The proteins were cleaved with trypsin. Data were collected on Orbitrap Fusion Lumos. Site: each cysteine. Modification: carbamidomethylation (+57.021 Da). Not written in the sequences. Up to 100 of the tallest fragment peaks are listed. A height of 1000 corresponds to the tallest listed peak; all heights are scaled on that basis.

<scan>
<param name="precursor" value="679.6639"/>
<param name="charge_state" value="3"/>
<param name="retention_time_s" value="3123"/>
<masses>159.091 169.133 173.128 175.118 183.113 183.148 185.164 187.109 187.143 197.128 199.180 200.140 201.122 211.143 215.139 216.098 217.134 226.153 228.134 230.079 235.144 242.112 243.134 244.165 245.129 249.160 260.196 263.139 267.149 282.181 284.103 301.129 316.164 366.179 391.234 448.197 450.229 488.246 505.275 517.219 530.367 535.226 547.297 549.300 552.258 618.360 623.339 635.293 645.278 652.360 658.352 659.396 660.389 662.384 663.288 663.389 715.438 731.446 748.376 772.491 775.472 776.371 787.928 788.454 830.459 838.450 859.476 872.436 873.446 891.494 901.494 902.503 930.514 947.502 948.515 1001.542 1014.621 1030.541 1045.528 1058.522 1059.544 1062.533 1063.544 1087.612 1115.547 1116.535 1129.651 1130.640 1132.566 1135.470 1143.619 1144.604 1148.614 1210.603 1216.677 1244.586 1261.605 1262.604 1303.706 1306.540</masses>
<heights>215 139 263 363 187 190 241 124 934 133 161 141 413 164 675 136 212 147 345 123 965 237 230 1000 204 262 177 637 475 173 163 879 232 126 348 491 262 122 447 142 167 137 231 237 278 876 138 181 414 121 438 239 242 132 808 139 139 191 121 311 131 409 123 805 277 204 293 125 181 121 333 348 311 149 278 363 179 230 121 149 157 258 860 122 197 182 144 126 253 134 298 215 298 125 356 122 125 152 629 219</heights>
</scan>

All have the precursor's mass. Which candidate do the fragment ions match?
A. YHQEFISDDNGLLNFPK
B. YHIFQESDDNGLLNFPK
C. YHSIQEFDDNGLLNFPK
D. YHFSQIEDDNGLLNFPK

(D)
Match counts for b and y ions: 11 for A, 11 for B, 11 for C and 15 for D.

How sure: almost certain, 99%
Matched peaks: y(2) = 244.165; b(2) = 301.129; y(5) = 618.360; b(5) = 663.288; b(3) = 448.197; y(4) = 505.275; b(5)-H2O = 645.278; b(6) = 776.371; y(3) = 391.234; y(8) = 902.503; y(10) = 1132.566; b(11) = 1306.540; y(10)-NH3 = 1115.547; y(6) = 731.446; a(5) = 635.293; y(11) 13C = 1262.604; y(2)-H2O = 226.153; b(4)-H2O = 517.219; b(4) = 535.226; b(9) = 1135.470; y(11) = 1261.605; y(11)-NH3 = 1244.586; y(4)-NH3 = 488.246; a(6) = 748.376
Looks chimeric with: FFDGDLLVSTSR/2 at m/z 678.84, with y(1) = 175.118; y(4) = 450.229; y(5) = 549.300; y(6) = 662.384; y(7) = 775.472